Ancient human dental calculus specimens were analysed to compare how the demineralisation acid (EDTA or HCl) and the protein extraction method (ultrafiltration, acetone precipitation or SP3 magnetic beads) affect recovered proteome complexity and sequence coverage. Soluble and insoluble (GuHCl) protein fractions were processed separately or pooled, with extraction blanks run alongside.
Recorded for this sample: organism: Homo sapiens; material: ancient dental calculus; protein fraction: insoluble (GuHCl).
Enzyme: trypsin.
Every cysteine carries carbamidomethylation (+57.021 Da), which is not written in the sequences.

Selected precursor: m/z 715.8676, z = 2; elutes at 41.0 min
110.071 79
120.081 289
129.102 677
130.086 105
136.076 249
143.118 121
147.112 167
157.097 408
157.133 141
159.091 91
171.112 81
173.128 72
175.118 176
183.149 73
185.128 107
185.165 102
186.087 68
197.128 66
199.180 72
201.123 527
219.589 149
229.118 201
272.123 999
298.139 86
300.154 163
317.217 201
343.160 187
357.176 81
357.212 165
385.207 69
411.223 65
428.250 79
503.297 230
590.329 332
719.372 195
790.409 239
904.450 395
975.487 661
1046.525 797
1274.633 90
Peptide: GVDIAANAESWGLK - 99%
Chemical formula: C63H99N17O21; Intensity explained: 80%; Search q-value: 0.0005; Neutral mass: 1429.721 Da
Interpreted peaks:
* 129.102 = a2
* 130.086 = y1-NH3
* 143.118 = internal GL-CO
* 147.112 = y1
* 157.097 = b2
* 157.133 = internal IA-CO
* 159.091 = W immonium
* 171.112 = internal GL
* 185.128 = internal IA
* 186.087 = internal AN
* 201.123 = internal DI-CO
* 229.118 = internal DI
* 272.123 = b3
* 300.154 = internal DIA
* 317.217 = y3
* 357.212 = a4
* 385.207 = b4
* 503.297 = y4
* 590.329 = y5
* 719.372 = y6
* 790.409 = y7
* 904.450 = y8
* 975.487 = y9
* 1046.525 = y10
* 1274.633 = y12